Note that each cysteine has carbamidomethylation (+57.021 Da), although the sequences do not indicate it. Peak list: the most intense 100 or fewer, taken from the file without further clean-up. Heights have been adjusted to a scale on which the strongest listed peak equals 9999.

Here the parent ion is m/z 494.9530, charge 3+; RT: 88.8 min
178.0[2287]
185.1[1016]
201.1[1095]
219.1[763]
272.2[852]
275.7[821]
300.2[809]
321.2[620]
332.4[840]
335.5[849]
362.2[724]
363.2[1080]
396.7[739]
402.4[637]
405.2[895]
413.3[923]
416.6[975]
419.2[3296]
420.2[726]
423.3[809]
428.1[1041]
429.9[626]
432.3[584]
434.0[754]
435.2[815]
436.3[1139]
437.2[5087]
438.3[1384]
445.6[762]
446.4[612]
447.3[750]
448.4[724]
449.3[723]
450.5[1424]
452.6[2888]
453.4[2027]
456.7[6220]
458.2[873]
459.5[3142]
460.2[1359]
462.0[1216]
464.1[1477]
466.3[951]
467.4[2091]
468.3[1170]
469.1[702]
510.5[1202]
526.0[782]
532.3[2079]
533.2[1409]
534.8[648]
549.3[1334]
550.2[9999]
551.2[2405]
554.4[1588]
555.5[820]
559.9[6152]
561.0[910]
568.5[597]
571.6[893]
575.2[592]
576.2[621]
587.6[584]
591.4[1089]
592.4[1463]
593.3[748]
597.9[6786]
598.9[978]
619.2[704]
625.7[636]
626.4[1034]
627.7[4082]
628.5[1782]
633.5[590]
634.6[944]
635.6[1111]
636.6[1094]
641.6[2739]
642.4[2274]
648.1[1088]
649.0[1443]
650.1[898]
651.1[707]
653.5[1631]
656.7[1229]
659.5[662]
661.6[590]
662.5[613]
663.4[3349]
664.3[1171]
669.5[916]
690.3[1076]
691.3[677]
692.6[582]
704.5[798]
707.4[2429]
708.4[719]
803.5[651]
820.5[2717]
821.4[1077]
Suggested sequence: DLK[Label:13C(6)15N(2)]VENILLHDR[Label:13C(6)15N(4)] (confident, 99%)
Mods: a heavy SILAC label on K3 and a heavy SILAC label on R12
Chemical formula: C52[13C]12H109N13[15N]6O20
Matched intensity: 41%
Bonds covered: 10 of 11
Protein match: AP2-associated protein kinase 1 (AAK1, Q2M2I8)
Location: 176-187
Identified fragments:
* 185.1 = y1
* 300.2 = y2
* 437.2 = y3
* 219.1 = y3²⁺
* 550.2 = y4
* 663.4 = y5
* 510.5 = y8²⁺
* 559.9 = y9²⁺
* 627.7 = y10²⁺
* 456.7 = y11³⁺
* 707.4 = b6
* 820.5 = b7
* 467.4 = b8²⁺
* 592.4 = b10²⁺
* 532.3 = y4-H2O
* 201.1 = a2
* 419.2 = y10³⁺ or y3-H2O
* 438.3 = y3 M+1
* 551.2 = y4 M+1
* 664.3 = y5 M+1
* 708.4 = b6 M+1
* 821.4 = b7 M+1

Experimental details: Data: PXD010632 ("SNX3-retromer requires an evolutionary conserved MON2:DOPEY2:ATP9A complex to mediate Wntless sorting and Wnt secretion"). organism=Homo sapiens. Experimental condition: strain: RPE-1; material: cell lysate; extract: GFP nanotrap immunoprecipitation; silac channels: GFP (light), GFP-SNX3 (medium), GFP-SNX12 (heavy). Protease for the digest: trypsin. Mass spectrometer LTQ Orbitrap Velos, fragmentation CID. The fragment scans are low resolution (about ±0.5 m/z).